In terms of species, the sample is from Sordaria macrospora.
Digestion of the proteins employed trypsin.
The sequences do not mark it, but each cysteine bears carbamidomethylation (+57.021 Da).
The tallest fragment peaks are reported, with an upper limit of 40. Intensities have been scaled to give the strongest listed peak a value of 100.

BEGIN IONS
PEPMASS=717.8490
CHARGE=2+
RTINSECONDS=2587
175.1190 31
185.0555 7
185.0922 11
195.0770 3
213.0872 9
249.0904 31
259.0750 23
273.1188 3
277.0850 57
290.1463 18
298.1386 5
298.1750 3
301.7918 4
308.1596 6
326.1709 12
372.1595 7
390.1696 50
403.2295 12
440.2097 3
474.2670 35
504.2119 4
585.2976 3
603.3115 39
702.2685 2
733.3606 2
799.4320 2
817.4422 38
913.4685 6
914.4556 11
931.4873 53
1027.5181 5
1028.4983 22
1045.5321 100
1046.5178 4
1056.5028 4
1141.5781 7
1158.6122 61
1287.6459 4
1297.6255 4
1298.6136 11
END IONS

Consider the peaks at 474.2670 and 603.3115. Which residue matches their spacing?
The spacing of 129.0445 matches glutamate (E), whose residue mass is 129.0426.

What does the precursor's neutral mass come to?
1433.683 Da, from (m/z − 1.00728) × 2.

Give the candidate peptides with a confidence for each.
M(+15.99)ELNNTLEAIDR (99%)

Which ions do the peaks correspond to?
y1: 175.1190
b2-CH4SO: 213.0872
a2: 249.0904
b2-H2O: 259.0750
y2-NH3: 273.1188
b2: 277.0850
y2: 290.1463
b3-CH4SO: 326.1709
b3-H2O: 372.1595
b3: 390.1696
y3: 403.2295
y4: 474.2670
b4: 504.2119
y5-H2O: 585.2976
y5: 603.3115
y7-H2O: 799.4320
y7: 817.4422
y8-H2O: 913.4685
y8-NH3: 914.4556
y8: 931.4873
y9-H2O: 1027.5181
y9-NH3: 1028.4983
y9: 1045.5321
y10-NH3: 1141.5781
y10: 1158.6122
y11: 1287.6459

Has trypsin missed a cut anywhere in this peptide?
No site was missed.